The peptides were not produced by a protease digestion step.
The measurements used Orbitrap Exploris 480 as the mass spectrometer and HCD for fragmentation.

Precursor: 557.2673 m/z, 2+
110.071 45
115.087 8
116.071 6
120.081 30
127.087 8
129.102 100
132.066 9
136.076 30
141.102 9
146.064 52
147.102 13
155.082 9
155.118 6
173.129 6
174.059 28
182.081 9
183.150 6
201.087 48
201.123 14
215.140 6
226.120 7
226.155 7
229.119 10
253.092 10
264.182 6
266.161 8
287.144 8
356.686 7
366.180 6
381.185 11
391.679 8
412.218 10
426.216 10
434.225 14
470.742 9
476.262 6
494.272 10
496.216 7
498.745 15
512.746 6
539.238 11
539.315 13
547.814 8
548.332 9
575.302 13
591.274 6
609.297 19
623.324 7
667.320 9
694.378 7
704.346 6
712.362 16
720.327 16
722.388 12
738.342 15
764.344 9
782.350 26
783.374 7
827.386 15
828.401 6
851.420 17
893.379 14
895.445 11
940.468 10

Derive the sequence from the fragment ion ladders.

For the precursor at m/z 557.2673 in charge state 2+, the neutral mass is 1112.520 Da.

y ladder, starting at 19.018 for water plus a proton, read from the C-terminus:
y ion 575.302: +556.284 = residues left unassigned
y ion 712.362: +137.060 = H
y ion 827.386: +115.024 = D
y ion 940.468: +113.082 = L/I
What is left from the last y ion to MH+: 173.06 = M with the terminal +42.01

b ladder, read from the N-terminal end, beginning with a proton (1.007):
b1 174.059: +173.052 = M with the terminal +42.01
b2 287.144: +113.085 = L/I
b4 539.238: +252.094 = a gap consistent with D + H
b5 667.320: +128.082 = K
b6 782.350: +115.030 = D
b7 895.445: +113.095 = L/I
The gap from the last b ion to the whole peptide (MH+, less water) is 200.07, which corresponds to a gap consistent with A + E

These singly charged ions give only part of the sequence: [Acetyl]-MLDHKDL[gap 200.07]. Read L as L or I.

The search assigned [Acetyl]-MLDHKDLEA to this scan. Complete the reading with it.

The gap of 200.07 is EA, calculated 200.080.
Calculated mass 1112.517 Da; observed 1112.520 Da.

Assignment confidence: firm, 99%
What each peak is: 575.302: y5, 712.362: y6 +H, 356.686: y6++, 827.386: y7 +D, 940.468: y8 +L, 470.742: y8++, 174.059: b1 +[Acetyl]-M, 287.144: b2 +L, 539.238: b4 +DH, 667.320: b5 +K, 782.350: b6 +D, 391.679: b6++, 895.445: b7 +L, 512.746: b8++ +E, 201.087: y2-H2O, 764.344: b6-H2O, 146.064: a1, 366.180: LDH internal, 494.272: LDHK internal, 496.216: DHKD internal, 110.071: imm(H)